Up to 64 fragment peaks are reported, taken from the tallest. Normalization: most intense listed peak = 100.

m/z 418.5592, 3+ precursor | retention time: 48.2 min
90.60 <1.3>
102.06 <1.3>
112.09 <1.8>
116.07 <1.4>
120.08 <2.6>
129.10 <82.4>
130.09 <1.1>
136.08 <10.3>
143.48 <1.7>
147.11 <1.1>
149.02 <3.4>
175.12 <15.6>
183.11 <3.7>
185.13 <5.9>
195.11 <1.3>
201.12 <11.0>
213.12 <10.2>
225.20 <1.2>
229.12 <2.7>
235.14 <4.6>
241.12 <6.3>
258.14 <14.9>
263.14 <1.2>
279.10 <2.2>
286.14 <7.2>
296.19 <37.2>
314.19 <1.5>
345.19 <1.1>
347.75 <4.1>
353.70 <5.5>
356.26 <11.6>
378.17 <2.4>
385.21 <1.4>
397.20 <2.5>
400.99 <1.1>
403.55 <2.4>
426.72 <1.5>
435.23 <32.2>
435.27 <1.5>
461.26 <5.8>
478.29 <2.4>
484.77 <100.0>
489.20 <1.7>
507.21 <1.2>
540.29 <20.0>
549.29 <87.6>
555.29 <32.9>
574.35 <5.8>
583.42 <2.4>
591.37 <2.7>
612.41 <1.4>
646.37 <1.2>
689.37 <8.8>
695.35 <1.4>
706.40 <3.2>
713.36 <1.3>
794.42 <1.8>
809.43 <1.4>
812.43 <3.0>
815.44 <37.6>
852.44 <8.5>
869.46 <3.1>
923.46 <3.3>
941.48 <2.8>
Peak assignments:
- y7²⁺, 484.77
- y8²⁺, 549.29
- a1, 129.10
- y4²⁺, 296.19
- y6²⁺, 435.23
- y1, 175.12
- a2, 258.14
- internal-EV-CO, 201.12
- immonium Y, 136.08
- y5-NH3, 689.37
- y6-NH3, 852.44
- b2, 286.14
- y3-NH3, 461.26
- y4-NH3, 574.35
- y5²⁺, 353.70
- internal-VY-CO, 235.14
- y5, 706.40
- y6, 869.46
- y4, 591.37
- internal-EV, 229.12
- immonium F, 120.08
- internal-VYD, 378.17
- y3, 478.29
- internal-YD, 279.10
- immonium R-NH3, 112.09
- y2-NH3, 314.19
- y6-NH3²⁺, 426.72
- b3, 385.21
- immonium E, 102.06
- internal-EVYD, 507.21
- internal-VY, 263.14
- y5-NH3²⁺, 345.19
Peptide candidates:
1. [+57.0215]-VEVYDIFRR 0.90
Molecular formula: C57H88N16O16
Error: -0.5 ppm
Share of listed intensity explained: 73%
Bonds covered: 7 of 8
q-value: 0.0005
Species: Caenorhabditis elegans
Stretches of unproven order: F7-R8

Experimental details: The material is from Caenorhabditis elegans. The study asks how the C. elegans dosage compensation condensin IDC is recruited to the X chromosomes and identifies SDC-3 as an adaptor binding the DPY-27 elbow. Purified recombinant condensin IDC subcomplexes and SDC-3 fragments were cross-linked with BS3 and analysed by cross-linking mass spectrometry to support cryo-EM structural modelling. Digestion of the proteins employed trypsin. Instrument = Orbitrap Ascend.